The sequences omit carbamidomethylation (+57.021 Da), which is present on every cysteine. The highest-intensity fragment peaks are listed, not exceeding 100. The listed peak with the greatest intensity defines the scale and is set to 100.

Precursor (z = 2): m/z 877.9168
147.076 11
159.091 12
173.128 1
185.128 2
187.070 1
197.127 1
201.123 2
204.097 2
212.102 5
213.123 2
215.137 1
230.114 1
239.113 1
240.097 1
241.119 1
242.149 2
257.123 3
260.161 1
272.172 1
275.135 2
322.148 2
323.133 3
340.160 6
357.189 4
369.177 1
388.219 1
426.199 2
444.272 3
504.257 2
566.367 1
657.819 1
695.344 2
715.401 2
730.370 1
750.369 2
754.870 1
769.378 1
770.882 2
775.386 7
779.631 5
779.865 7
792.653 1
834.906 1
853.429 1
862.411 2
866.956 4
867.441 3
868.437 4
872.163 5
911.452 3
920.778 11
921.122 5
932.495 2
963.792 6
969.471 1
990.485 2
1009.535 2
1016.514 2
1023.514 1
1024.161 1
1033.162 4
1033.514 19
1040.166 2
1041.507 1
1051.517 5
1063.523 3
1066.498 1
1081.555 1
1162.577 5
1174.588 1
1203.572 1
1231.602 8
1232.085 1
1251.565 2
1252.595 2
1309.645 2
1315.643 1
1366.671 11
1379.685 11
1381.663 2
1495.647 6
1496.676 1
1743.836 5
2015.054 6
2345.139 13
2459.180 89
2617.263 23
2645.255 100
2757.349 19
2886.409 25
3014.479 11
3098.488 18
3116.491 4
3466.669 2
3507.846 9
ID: IGWFPSTYVEEEGIQ
Chance of being right: 0.90
Alternative assignments: none found
Theoretical neutral mass: 1753.8199 Da
Error: -0.5 ppm
Matched intensity: 11%
Bonds covered: 5 of 14
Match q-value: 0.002
Protein match: Guanine nucleotide exchange factor VAV2 (VAV2, P52735)
Ions assigned: [(147.076, "y1"), (159.091, "immonium W"), (242.149, "y2-18"), (260.161, "y2"), (357.189, "b3"), (504.257, "b4"), (1033.514, "b9-18"), (1051.517, "b9"), (1251.565, "y11"), (1495.647, "b13")]

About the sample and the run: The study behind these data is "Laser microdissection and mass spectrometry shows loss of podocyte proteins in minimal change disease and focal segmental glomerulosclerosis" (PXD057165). The sample derives from Homo sapiens. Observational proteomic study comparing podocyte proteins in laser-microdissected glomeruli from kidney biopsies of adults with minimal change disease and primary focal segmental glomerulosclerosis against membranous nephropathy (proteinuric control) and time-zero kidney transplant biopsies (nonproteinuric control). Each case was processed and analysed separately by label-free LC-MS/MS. Sample conditions: material: kidney glomeruli (laser-microdissected, FFPE biopsy); clinical group: membranous nephropathy. Protease: trypsin. Spectra from Q Exactive.